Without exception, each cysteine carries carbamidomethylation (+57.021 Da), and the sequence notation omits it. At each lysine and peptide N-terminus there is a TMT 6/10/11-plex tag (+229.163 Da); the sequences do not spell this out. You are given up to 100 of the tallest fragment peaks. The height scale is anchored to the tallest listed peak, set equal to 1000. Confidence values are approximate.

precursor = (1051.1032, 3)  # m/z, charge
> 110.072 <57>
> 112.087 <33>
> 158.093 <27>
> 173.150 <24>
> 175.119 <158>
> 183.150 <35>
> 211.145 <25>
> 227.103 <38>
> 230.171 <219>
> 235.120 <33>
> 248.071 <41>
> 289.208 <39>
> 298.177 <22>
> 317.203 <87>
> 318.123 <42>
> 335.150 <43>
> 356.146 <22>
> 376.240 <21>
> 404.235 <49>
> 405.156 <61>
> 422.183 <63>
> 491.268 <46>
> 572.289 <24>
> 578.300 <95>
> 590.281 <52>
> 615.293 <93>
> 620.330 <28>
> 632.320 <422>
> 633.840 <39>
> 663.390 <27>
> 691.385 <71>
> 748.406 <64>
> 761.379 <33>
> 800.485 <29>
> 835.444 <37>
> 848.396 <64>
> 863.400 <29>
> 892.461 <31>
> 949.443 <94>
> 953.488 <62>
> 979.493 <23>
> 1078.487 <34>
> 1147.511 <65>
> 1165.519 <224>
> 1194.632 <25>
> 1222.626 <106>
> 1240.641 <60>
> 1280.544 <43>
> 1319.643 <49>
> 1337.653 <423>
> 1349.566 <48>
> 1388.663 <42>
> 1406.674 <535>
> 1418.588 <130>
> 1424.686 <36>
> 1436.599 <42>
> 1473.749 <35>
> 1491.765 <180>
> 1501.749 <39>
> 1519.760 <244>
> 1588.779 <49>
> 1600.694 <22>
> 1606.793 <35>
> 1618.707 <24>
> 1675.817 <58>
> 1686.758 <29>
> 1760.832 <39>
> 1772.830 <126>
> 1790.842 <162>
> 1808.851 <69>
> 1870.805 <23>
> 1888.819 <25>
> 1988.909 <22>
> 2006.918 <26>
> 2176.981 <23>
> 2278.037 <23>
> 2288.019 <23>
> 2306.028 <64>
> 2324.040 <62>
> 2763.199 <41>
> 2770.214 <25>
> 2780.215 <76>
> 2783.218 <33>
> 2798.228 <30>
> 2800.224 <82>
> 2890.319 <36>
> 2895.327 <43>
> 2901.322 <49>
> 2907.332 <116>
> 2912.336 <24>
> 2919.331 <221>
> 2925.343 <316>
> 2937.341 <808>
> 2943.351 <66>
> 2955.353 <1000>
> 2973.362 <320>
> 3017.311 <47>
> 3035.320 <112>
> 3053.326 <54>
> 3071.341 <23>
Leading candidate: SSSSLGSGSSRDS(ph)ISS(ph)DSETSEPLSCR [65%]; else SSSSLGSGSSRDSIS(ph)S(ph)DSETSEPLSCR [25%]; else SSSSLGSGSSRDS(ph)IS(ph)SDSETSEPLSCR [5%]
Same sequence; the site is what is uncertain.
Source protein: Lysine-specific demethylase 4A (KDM4A, O75164)
Species: Homo sapiens
Precursor neutral mass: 3150.288 Da
Peaks accounted for (best match):
- imm. R-NH3, 112.087
- y1-NH3, 158.093
- y1, 175.119
- whole tag, 230.171
- a1, 289.208
- internal PLS, 298.177
- b1, 317.203
- y2-NH3, 318.123
- y2, 335.150
- a2, 376.240
- b2, 404.235
- y3-NH3, 405.156
- y3, 422.183
- b3, 491.268
- b4, 578.300
- y5-NH3, 615.293
- y5, 632.320
- a5, 663.390
- b5, 691.385
- b6, 748.406
- b7, 835.444
- y7, 848.396
- b8, 892.461
- y8, 949.443
- b9, 979.493
- y9, 1078.487
- y10-H2O, 1147.511
- y10, 1165.519
- a11, 1194.632
- b11, 1222.626
- y11, 1280.544
- b12-H2O, 1319.643
- b12, 1337.653
- y12-H3PO4, 1349.566
- b13-H3PO4, 1406.674
- y13-H3PO4, 1436.599
- b14-H3PO4, 1519.760
- b15-H3PO4, 1606.793
- b15-H2O, 1686.758
- b17-H3PO4, 1888.819

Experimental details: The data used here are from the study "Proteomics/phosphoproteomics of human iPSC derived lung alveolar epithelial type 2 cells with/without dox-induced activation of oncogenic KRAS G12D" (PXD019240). Sample: Homo sapiens. Proteolysis: trypsin. The data come from Q Exactive HF-X. Note that fragments of known charge are reported as if singly charged.